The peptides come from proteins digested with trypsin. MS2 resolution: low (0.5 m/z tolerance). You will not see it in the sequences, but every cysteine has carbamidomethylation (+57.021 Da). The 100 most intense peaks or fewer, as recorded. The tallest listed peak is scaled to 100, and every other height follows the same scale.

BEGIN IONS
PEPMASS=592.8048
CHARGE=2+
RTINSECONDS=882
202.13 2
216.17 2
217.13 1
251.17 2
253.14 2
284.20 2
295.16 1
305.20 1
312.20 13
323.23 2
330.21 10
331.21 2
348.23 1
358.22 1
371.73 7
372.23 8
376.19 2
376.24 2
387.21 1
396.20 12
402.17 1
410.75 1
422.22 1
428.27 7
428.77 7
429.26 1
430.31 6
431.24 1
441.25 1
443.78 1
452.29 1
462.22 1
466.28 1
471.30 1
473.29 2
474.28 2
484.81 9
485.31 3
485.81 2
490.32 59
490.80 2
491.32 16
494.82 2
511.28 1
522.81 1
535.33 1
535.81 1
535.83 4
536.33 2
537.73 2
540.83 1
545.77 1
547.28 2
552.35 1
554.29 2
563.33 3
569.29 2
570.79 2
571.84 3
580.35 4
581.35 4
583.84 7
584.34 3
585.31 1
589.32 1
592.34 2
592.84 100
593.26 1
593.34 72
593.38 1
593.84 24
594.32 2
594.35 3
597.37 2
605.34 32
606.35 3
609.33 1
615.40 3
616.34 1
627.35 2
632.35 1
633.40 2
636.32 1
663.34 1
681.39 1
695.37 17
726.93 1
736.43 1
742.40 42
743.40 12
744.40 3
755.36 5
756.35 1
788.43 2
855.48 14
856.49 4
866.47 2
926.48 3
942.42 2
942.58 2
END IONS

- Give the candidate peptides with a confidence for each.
  DTILHDPAFR, near certain

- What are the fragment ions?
  490.32 = y4, 742.40 = y6, 605.34 = y5, 695.37 = b6, 855.48 = y7, 312.20 = b3-H2O, 743.40 = y6 isotope, 330.21 = b3, 484.81 = y8++, 371.73 = y6++, 428.27 = y7++, 583.84 = precursor-H2O++, 856.49 = y7 isotope, 580.35 = b5, 606.35 = y5 isotope, 376.24 = y3-NH3, 473.29 = y4-NH3, 305.20 = y2-NH3